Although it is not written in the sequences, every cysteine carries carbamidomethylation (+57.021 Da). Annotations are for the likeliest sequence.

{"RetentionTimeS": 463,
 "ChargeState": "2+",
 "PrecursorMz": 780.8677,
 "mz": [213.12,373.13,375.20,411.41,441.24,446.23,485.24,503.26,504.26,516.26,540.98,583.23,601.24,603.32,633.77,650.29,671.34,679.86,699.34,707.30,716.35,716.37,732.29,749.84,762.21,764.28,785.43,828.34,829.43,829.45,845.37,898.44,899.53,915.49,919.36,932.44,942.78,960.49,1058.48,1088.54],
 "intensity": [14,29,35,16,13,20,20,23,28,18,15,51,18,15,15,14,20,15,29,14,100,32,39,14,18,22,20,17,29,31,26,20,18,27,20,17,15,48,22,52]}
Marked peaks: y12^2 = 716.35 | y9 = 1088.54 | b5-H2O = 583.23 | y8 = 960.49 | b6 = 732.29 | y3 = 375.20 | y6 = 716.37 | y7 = 829.45 | DEQ internal = 373.13 | y6-NH3 = 699.34 | b7 = 845.37 | y4 = 503.26 | b9 = 1058.48 | b5 = 601.24 | b7-NH3 = 828.34
Candidate sequences:
  EVDEQMLNVQNKN	99%
Error: -2.6 ppm
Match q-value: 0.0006
Observed mass: 1559.721 Da
Order taken from the database: V2-E4, N8-V9, N11-N13

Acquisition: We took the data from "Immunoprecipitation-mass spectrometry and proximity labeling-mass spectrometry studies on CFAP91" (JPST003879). Species: Mus musculus. Experimental condition: method: nanoLC-MS/MS, timsTOF Pro. Cleaved with trypsin.